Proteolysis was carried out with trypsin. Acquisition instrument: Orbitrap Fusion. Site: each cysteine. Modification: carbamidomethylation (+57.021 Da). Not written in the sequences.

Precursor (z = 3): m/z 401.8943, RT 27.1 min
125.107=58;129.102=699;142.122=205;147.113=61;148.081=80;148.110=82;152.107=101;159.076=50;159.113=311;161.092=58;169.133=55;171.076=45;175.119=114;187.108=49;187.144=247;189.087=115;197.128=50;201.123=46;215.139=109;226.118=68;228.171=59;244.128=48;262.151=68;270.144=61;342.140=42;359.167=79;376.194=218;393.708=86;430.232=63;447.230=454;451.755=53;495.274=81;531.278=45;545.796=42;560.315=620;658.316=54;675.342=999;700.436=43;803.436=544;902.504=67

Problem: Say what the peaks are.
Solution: y6+ = 675.342, y5+ = 560.315, y7+ = 803.436, y4+ = 447.230, internal-SV-CO = 159.113, a2+ = 187.144, y3+ = 376.194, internal-TS = 189.087, y1+ = 175.119, b2+ = 215.139, y7-NH3++ = 393.708, y9++ = 495.274, y3-NH3+ = 359.167, y2+ = 262.151, y8+ = 902.504, internal-SVKD = 430.232, internal-VK = 228.171, internal-TS-CO = 161.092, y6-NH3+ = 658.316, y8++ = 451.755, b2-H2O+ = 197.128, internal-SV = 187.108, internal-KD = 244.128, internal-TS-H2O = 171.076, y10++ = 545.796

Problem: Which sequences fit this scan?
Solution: {"LTSVKDIANSR": "very high"}

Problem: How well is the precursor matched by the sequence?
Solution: The calculated m/z equals 401.8946; accordingly, the error equals -0.7 ppm.